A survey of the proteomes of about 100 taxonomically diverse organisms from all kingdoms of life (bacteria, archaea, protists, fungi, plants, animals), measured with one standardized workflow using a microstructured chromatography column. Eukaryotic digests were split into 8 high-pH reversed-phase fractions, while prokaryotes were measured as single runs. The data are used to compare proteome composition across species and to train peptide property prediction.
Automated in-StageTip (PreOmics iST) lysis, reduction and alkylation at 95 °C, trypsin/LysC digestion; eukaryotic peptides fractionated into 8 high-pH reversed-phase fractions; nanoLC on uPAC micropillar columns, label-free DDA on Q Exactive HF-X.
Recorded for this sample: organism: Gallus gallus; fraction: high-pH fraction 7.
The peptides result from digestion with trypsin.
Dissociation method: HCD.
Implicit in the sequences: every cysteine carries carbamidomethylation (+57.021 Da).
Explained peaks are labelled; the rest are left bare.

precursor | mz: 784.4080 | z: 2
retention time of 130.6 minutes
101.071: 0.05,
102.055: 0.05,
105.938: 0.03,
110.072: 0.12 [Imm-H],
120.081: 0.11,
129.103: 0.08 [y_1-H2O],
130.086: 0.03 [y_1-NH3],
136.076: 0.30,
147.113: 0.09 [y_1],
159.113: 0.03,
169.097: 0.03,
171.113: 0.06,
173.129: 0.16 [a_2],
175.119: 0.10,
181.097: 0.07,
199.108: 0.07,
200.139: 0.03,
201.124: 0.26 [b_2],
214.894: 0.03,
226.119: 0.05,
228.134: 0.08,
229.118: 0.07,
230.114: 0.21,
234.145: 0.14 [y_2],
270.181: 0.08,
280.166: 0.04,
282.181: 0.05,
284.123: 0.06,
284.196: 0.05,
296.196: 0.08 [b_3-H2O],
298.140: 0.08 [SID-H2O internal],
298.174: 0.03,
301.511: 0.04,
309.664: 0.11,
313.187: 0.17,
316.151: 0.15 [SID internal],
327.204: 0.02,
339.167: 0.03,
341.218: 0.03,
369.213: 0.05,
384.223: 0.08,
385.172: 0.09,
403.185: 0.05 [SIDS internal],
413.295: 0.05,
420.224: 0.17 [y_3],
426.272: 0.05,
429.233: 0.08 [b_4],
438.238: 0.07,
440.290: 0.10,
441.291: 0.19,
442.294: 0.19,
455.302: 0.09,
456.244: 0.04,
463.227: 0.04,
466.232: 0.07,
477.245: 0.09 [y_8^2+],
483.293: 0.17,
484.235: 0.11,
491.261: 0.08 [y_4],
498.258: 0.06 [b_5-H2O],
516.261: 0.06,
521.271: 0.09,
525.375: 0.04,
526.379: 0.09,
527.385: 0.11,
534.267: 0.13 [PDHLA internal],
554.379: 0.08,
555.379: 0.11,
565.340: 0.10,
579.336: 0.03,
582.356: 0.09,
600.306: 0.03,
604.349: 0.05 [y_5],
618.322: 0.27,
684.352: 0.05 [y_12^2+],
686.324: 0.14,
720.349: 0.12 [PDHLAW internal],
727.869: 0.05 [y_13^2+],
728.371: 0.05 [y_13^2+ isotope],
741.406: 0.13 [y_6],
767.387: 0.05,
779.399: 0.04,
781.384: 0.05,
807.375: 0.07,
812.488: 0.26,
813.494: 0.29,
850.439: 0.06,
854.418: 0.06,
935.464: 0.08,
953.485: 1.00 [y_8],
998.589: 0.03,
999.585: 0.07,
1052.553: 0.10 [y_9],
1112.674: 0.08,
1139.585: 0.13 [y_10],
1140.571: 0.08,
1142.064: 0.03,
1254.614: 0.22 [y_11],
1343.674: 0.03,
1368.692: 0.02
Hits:
#1 LSIDSVPDHLAWSK [99%]
Precursor error: -1.8 ppm
Intensity explained: 39%
Backbone bonds with an ion: 12 of 13
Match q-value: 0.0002
Organism: Gallus gallus
Precursor neutral mass: 1566.801 Da
Specificity: one end was not made by the enzyme